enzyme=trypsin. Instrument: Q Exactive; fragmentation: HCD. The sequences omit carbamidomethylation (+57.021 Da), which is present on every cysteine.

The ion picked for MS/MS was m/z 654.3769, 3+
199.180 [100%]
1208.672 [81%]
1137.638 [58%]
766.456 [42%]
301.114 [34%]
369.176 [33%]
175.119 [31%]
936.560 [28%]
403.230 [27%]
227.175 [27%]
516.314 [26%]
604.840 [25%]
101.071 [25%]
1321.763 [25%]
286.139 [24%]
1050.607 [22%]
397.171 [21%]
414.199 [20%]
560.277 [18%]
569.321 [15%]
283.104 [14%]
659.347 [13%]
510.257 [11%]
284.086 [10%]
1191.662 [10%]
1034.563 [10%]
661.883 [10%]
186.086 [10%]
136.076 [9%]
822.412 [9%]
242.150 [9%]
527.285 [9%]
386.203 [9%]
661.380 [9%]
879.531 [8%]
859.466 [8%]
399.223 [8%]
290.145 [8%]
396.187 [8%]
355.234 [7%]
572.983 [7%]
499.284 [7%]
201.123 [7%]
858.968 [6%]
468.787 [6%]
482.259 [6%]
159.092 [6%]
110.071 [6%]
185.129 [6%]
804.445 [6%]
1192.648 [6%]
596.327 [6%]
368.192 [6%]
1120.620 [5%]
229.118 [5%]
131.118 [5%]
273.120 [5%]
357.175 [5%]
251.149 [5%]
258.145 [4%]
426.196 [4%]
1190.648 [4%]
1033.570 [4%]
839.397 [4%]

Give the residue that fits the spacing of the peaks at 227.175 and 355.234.
Gap of 128.059 observed, consistent with residue mass 128.059 for glutamine (Q).

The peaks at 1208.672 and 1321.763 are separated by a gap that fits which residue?
The difference is 113.091, which corresponds to leucine or isoleucine (L/I), residue mass 113.084.

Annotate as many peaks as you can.
a2 at 199.180, y11 at 1208.672, y10 at 1137.638, y6 at 766.456, internal QGD at 301.114, y1 at 175.119, y8 at 936.560, y3 at 403.230, b2 at 227.175, y4 at 516.314, y11²⁺ at 604.840, imm Q at 101.071, y12 at 1321.763, internal GDI at 286.139, y9 at 1050.607, internal IQGD at 414.199, y10²⁺ at 569.321, b5-NH3 at 510.257, y12²⁺+i at 661.883, internal QG at 186.086, internal IQ at 242.150, b5 at 527.285, y3-NH3 at 386.203, y12²⁺ at 661.380, y16-NH3²⁺ at 859.466, internal GDII at 399.223, y2 at 290.145, b3 at 355.234, y4-NH3 at 499.284, internal DI-CO at 201.123, y16-H2O²⁺ at 858.968, y8²⁺ at 468.787, imm H at 110.071, internal IA at 185.129, y11-NH3²⁺ at 596.327, y10-NH3 at 1120.620, internal DI at 229.118, y2-NH3 at 273.120, internal LH at 251.149, y9-NH3 at 1033.570

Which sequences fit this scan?
IIQGDIIASNGLLHILDR, 99%